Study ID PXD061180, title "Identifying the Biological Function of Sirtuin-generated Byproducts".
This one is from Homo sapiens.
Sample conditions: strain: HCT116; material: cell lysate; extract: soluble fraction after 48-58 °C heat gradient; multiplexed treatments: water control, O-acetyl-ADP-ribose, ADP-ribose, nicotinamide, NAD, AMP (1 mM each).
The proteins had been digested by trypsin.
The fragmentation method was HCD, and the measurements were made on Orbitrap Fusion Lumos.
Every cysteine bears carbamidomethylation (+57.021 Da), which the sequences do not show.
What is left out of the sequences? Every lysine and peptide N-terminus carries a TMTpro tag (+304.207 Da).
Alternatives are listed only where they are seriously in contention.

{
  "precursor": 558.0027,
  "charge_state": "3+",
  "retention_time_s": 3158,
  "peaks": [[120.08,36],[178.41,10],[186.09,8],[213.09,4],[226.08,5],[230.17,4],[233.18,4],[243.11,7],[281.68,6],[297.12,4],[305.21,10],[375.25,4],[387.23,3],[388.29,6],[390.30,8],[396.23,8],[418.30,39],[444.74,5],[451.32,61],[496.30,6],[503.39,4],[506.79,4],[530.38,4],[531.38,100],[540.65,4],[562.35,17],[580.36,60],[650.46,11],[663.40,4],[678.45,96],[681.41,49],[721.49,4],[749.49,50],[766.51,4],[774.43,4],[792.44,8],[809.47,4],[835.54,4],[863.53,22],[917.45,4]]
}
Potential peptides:
#1 LLFANQTEK [0.99]
Error: +0.6 ppm
Intensity explained: 89%
Bonds covered: 8 of 8
Order taken from the database: none
Explained peaks:
- y1 +K, 451.32
- y2 +E, 580.36
- y3 +T, 681.41
- y4 +Q, 809.47
- b1 +L, 418.30
- b2 +L, 531.38
- b3 +F, 678.45
- b4 +A, 749.49
- b5 +N, 863.53
- y2-H2O, 562.35
- y2-H2O++, 281.68
- y3-H2O, 663.40
- y4-NH3, 792.44
- y4-H2O++, 396.23
- a1, 390.30
- a2, 503.39
- a3, 650.46
- a4, 721.49
- a5, 835.54
- internal AN, 186.09
- internal NQ, 243.11
- Imm-F, 120.08
- whole tag, 305.21